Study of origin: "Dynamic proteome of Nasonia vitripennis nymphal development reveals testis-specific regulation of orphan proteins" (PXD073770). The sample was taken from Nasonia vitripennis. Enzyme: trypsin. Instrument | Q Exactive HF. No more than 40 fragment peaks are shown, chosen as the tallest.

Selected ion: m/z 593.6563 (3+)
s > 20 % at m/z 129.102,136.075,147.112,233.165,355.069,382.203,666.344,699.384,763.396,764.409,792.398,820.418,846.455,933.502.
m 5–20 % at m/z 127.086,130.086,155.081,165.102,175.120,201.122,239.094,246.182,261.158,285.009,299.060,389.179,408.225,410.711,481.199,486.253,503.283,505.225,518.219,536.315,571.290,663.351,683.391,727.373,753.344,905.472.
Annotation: y1 (147.11), y2 (246.18), y4 (503.28), y5 (666.34), y6 (763.40), y6^2 (382.20), y7 (820.42), y7^2 (410.71), y8 (933.50), b5 (683.39), b6 (846.46), y1-H2O (129.10), y1-NH3 (130.09), y4-NH3 (486.25), int GP-CO (127.09), int GP (155.08), int LF-CO (233.17), int LF (261.16), int PYQ (389.18), int LFF (408.23), int LFFY (571.29), imm Y (136.08)
Candidate peptides:
- FKLFFYLGPYQEVK (prob. 98%)
Theoretical neutral mass: 1777.9443 Da
Explained intensity: 66%
Backbone bonds with an ion: 8 of 13
Measured neutral mass: 1777.947 Da